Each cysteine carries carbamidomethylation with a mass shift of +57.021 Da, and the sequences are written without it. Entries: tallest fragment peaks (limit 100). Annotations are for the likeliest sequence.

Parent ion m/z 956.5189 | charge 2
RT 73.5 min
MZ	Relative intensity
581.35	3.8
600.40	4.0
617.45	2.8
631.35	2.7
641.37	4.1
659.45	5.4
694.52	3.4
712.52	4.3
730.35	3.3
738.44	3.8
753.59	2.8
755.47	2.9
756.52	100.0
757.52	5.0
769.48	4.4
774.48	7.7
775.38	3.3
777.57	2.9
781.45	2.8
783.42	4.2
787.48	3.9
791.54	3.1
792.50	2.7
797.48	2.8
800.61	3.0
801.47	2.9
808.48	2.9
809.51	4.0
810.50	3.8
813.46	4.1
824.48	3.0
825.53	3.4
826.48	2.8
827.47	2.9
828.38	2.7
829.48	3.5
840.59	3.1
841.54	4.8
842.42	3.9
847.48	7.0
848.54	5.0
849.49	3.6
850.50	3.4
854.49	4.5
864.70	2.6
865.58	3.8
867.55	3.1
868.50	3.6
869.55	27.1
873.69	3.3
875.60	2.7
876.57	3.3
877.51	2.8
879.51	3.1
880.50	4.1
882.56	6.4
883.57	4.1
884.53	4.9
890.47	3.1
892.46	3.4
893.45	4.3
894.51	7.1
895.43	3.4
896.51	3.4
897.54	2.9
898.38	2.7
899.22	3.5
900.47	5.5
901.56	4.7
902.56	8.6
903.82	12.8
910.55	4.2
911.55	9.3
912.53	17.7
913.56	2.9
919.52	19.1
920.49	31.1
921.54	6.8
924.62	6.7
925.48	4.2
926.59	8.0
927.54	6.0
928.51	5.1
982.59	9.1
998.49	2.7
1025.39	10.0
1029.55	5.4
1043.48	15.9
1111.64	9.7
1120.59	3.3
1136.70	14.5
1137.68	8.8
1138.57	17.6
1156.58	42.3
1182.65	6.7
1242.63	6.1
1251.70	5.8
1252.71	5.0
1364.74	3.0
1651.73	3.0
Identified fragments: y6 at 659.45, y7 at 756.52, y8 at 869.55, y9 at 982.59, y10 at 1111.64, y11 at 1182.65, b7 at 730.35, b10 at 1043.48, b11 at 1156.58, y6-H2O at 641.37, y7-H2O at 738.44, b8-H2O at 783.42, b10-H2O at 1025.39, b11-H2O at 1138.57, y7 M+1 at 757.52
First choice: SADETLLAELLPSVQGLR
Reliability: 99%
Alternatives: none found
Modified residues: none | Calculated mass: 1911.0313 Da | Mass error: -4.2 ppm | Share of listed intensity explained: 38% | Cleavages seen: 6 of 17 | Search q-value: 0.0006 | Organism: Pseudomonas putida | Residues the ladder does not order: S1-L7, S13-R18

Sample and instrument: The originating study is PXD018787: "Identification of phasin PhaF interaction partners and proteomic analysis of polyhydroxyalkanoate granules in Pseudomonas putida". Source species: Pseudomonas putida KT2440. The study identifies proteins interacting with the PHA granule phasin PhaF in Pseudomonas putida KT2440 by His6-PhaF pull-down compared with no-bait controls on Ni-Sepharose. Separately, the PHA granule-associated proteome was determined using granules isolated by glycerol or sucrose gradient methods from cells grown under nitrogen-limited, PHA-accumulating conditions. Pull-down eluates or isolated PHA granules run briefly on SDS-PAGE, two gel slices trypsin-digested; nanoLC on Acclaim PepMap C18 (110 min gradient), LTQ-Orbitrap Velos positive mode, top-15 CID. Recorded for this sample: strain: KT2440; material: PHA granules; medium: M63 nitrogen-limited minimal medium with 15 mM sodium octanoate; time: 24 hours; extract: sucrose gradient granule isolation. Proteins were cut into peptides with trypsin. The instrument was LTQ Orbitrap Velos, and the fragmentation method was CID. Fragment m/z values are accurate only to about 0.5.